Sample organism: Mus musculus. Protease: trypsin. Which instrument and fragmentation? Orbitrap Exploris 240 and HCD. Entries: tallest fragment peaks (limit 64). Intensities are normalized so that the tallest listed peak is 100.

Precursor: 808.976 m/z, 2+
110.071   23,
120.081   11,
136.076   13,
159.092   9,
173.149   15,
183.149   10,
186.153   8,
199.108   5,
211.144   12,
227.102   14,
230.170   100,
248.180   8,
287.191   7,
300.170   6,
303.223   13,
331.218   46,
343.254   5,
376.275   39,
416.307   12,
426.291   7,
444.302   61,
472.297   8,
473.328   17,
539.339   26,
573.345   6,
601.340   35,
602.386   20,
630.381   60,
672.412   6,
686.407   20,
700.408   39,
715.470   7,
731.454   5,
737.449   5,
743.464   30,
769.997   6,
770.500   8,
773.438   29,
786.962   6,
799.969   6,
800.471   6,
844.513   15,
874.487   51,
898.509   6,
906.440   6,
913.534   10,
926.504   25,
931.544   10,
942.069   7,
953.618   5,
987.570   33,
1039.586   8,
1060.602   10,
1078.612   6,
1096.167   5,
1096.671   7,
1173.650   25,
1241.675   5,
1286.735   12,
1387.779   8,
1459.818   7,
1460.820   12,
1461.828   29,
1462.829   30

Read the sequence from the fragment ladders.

With a charge of 2+, the precursor at m/z 808.976 amounts to 1615.937 Da as a neutral molecule.

Here is the y series, read from the C-terminus and starting from water plus a proton (19.018):
y1 376.275: +357.257 = K(+229.16)
y2 539.339: +163.064 = Y
y3 686.407: +147.068 = F
y4 773.438: +87.031 = S
y5 874.487: +101.049 = T
y6 987.570: +113.083 = L/I
y7 1173.650: +186.080 = W
y8 1286.735: +113.085 = L/I
From the end of the y ladder to the whole peptide (MH+): 330.21 = T with the terminal +229.16

b ladder from the N-terminus, baseline proton = 1.007:
b1 331.218: +330.211 = T with the terminal +229.16
b2 444.302: +113.084 = L/I
b3 630.381: +186.079 = W
b4 743.464: +113.083 = L/I
b5 844.513: +101.049 = T
b6 931.544: +87.031 = S
b7 1078.612: +147.068 = F
b8 1241.675: +163.063 = Y
From the last b ion to the whole peptide (MH+ - H2O): 357.26 = K(+229.16)

Sequence matched: [+229.1629]-TLWITSFYK[+229.1629] (theoretical mass 1615.938 Da). Note that the steps do not separate L from I.

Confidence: 99%
Assigned peaks: 376.28 [y1] | 539.34 [y2] | 686.41 [y3] | 773.44 [y4] | 874.49 [y5] | 987.57 [y6] | 1173.65 [y7] | 1286.74 [y8] | 331.22 [b1] | 444.30 [b2] | 630.38 [b3] | 743.46 [b4] | 844.51 [b5] | 931.54 [b6] | 1078.61 [b7] | 1241.68 [b8] | 426.29 [b2-H2O] | 913.53 [b6-H2O] | 1060.60 [b7-H2O] | 303.22 [a1] | 416.31 [a2] | 602.39 [a3] | 715.47 [a4] | 799.97 [p-H2O++] | 300.17 [int LW] | 120.08 [imm F] | 136.08 [imm Y] | 159.09 [imm W] | 230.17 [cleaved tag] | 800.47 [p-H2O++ iso1]